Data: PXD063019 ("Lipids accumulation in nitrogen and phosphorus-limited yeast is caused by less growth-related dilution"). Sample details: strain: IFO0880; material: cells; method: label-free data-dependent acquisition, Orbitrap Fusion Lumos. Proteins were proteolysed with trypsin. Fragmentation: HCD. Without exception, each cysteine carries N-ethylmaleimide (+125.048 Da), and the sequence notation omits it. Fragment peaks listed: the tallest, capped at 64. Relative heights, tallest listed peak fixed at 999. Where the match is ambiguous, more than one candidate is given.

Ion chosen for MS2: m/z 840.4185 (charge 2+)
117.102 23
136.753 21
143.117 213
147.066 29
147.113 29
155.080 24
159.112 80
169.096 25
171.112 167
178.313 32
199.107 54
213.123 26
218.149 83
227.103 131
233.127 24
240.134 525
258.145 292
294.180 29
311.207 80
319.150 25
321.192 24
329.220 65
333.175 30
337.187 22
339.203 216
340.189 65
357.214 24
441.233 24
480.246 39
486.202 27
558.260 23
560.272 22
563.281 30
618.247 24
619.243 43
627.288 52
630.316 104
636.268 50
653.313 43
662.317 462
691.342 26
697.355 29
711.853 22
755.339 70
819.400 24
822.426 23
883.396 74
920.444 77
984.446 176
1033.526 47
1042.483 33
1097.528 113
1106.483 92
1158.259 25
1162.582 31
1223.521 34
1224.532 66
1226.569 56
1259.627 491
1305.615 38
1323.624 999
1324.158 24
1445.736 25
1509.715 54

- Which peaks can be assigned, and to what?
  a2+ 143.117 | y1+ 147.113 | b2+ 171.112 | internal-PE-CO 199.107 | y2+ 218.149 | internal-PE 227.103 | b3-H2O+ 240.134 | b3+ 258.145 | a4+ 329.220 | y3+ 333.175 | b4-H2O+ 339.203 | internal-PEL 340.189 | b4+ 357.214 | internal-PELT 441.233 | y4+ 480.246 | y5-CH4SO+ 563.281 | y5+ 627.288 | y11-CH4SO++ 630.316 | y11-H2O++ 653.313 | y11++ 662.317 | y6-CH4SO+ 691.342 | internal-PELTQQ 697.355 | y12++ 711.853 | y6+ 755.339 | y7-CH4SO+ 819.400 | y7+ 883.396 | y8-CH4SO+ 920.444 | y8+ 984.446 | y9-CH4SO+ 1033.526 | y9+ 1097.528 | y10+ 1226.569 | y11-CH4SO+ 1259.627 | y11-H2O+ 1305.615 | y11+ 1323.624 | y13+ 1509.715

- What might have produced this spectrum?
  #1 AVSVPELTQQM[Oxidation]FDAK	0.99

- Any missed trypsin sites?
  No.